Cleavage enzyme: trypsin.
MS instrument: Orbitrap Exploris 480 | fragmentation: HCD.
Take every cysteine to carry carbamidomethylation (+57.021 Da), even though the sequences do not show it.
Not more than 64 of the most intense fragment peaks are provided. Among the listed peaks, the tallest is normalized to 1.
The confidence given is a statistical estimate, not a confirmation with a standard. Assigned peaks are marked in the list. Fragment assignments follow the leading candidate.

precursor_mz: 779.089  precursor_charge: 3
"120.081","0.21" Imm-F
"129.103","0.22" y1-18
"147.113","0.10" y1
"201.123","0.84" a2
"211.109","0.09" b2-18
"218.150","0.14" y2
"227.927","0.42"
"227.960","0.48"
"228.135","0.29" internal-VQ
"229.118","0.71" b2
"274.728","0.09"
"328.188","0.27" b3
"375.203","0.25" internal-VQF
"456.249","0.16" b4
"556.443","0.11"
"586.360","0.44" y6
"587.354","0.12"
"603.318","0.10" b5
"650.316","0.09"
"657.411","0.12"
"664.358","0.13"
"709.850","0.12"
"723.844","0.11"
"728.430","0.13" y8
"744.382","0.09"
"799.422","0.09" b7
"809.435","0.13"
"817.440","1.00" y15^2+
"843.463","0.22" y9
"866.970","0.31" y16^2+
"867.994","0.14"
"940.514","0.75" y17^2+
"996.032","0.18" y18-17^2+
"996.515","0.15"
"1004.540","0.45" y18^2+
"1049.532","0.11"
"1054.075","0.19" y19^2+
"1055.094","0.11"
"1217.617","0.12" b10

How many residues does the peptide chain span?
Length: 21 residues.

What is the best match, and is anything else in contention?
{"DIVQFVPFRDFKDAAPSALAK": "99%"}

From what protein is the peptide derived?
Copine-6 (Cpne6, Q9Z140, Mus musculus), residues 500 to 520 (shared; other genes: 2).